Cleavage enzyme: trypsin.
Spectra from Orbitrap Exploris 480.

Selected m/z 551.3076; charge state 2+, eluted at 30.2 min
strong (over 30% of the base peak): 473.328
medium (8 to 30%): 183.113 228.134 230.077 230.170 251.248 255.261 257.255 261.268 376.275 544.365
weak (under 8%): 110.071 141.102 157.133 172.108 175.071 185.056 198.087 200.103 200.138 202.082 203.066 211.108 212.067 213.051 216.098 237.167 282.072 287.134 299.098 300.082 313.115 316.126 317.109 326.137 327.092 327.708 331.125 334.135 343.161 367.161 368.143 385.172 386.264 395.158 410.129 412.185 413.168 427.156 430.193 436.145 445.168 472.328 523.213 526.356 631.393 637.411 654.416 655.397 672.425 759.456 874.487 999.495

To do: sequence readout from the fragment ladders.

Neutral precursor mass: 1100.601 Da, from m/z 551.3076 at charge 2+.

y series from the C-terminal end, starting value H2O + H+ (19.018):
y1 376.275: +357.257 = K(+229.16)
y2 473.328: +97.053 = P
y3 544.365: +71.037 = A
y4 672.425: +128.060 = Q
y5 759.456: +87.031 = S
y6 874.487: +115.031 = D
From the final y ion to the whole peptide (MH+): 227.12 = maybe A + R, or L/I + N, or Q + V; order not shown

In the b series, reading runs from the N-terminus and begins at a proton (1.007):
b2 228.134: +227.127 = maybe A + R, or L/I + N, or Q + V; order not shown
b3 343.161: +115.027 = D
b4 430.193: +87.032 = S

So far the sequence reads {227.127}DSQAPK[TMT6plex], with masses in place of the unread parts.

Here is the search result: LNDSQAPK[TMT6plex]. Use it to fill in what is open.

LN accounts for the 227.127 gap (calc. 227.127).
Whole peptide: calculated 1100.603 Da, measured 1100.601.

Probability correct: 0.99
Fragment matches: 376.275: y1; 473.328: y2; 544.365: y3; 672.425: y4; 759.456: y5; 874.487: y6; 228.134: b2; 343.161: b3; 430.193: b4; 526.356: y3-18; 654.416: y4-18; 655.397: y4-17; 211.108: b2-17; 326.137: b3-17; 412.185: b4-18; 413.168: b4-17; 200.138: a2; 172.108: internal QA-28; 175.071: internal DS-28; 185.056: internal DS-18; 198.087: internal SQ-18; 200.103: internal QA; 202.082: internal ND-28; 203.066: internal DS; 216.098: internal SQ; 230.077: internal ND; 287.134: internal SQA; 299.098: internal NDS-18; 313.115: internal DSQ-18; 317.109: internal NDS; 331.125: internal DSQ; 445.168: internal NDSQ; 230.170: tag ion